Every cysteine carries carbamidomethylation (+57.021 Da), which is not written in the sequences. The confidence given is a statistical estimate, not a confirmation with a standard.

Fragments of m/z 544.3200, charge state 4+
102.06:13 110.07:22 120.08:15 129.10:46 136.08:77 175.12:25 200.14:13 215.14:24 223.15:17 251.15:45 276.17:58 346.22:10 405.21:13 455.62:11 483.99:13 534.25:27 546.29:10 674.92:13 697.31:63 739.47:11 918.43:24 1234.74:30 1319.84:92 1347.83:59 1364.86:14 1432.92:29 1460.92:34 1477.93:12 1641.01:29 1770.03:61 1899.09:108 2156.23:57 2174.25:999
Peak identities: y1 +R = 175.12; y2 +T = 276.17; y3 +E = 405.21; y4 +E = 534.25; y5 +Y = 697.31; b13 = 1364.86; b13^3 = 455.62; b14 +I = 1477.93; b14^2 = 739.47; b15 +Y = 1641.01; b16 +E = 1770.03; b17 +E = 1899.09; b12-17 = 1234.74; b13-17 = 1347.83; b14-17 = 1460.92; parent = 2174.25; imm E = 102.06; imm Y = 136.08
Proposed sequence: LARRGGVKRISGLIYEETR [strong, 90%]
Elemental formula: C94H164N32O27
Theoretical neutral mass: 2173.2444 Da
Mass error: +3.0 ppm
Matched intensity: 79%
Bonds covered: 6 of 18
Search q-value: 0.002

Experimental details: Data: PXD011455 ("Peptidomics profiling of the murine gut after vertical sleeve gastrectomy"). The origin of the sample is Mus musculus. Recorded for this sample: extract: 80% acetonitrile supernatant, HLB solid phase extraction, reduced and alkylated peptides. The samples were not digested with a protease. MS instrument: Q Exactive.